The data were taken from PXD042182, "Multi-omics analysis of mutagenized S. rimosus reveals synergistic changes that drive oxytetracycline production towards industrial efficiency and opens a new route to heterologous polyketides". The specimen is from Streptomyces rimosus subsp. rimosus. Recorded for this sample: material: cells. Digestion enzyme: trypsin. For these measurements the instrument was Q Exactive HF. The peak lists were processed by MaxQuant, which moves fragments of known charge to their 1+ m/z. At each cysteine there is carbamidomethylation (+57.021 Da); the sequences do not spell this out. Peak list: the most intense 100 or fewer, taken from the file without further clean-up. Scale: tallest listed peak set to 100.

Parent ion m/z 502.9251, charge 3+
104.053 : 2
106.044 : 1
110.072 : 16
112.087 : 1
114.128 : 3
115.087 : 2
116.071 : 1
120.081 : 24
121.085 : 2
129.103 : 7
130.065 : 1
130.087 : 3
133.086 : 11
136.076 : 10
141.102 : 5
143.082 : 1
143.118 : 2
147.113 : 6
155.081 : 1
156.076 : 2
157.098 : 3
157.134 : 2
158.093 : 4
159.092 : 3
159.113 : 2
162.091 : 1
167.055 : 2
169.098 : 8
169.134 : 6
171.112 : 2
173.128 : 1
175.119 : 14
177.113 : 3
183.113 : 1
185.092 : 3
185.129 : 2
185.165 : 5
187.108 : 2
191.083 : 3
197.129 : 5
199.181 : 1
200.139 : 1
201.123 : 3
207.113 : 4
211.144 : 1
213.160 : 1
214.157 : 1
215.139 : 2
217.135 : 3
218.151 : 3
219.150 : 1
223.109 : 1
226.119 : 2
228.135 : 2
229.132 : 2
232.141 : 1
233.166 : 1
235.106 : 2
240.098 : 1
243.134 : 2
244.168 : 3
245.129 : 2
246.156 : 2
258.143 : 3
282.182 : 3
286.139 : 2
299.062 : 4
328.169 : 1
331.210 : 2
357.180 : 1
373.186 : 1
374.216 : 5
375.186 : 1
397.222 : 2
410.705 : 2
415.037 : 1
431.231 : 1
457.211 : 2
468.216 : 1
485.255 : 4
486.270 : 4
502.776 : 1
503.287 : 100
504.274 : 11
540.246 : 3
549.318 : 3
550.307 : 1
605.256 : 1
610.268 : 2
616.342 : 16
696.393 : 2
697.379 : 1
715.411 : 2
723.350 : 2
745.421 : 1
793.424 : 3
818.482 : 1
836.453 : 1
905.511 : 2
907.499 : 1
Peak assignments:
mz,ion
175.119,y1 +R
246.156,y2 +A
374.216,y3 +Q
616.342,y5 +IE
715.411,y6 +V
235.106,b2 +FS
431.231,b4 +PV
158.093,y1-NH3
229.132,y2-NH3
485.255,y4-H2O
207.113,a2
328.169,int(PVM)
457.211,int(PVME)
104.053,immonium M
112.087,immonium R-NH3
120.081,immonium F
121.085,immonium F M+1
Peptide: FSPVMETVIEQAR, probability 0.99
PTMs: none
Monoisotopic mass: 1505.7548 Da
Mass error: -0.9 ppm
Explained intensity: 22%
Bonds covered: 7 of 12
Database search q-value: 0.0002
Source protein: Phosphoribosylformylglycinamidine synthase subunit PurQ (purQ, A0ABY3Z311)
Position in protein: 66-78
Order not shown by the fragments: F1-S2, P3-V4, M5-T7, I9-E10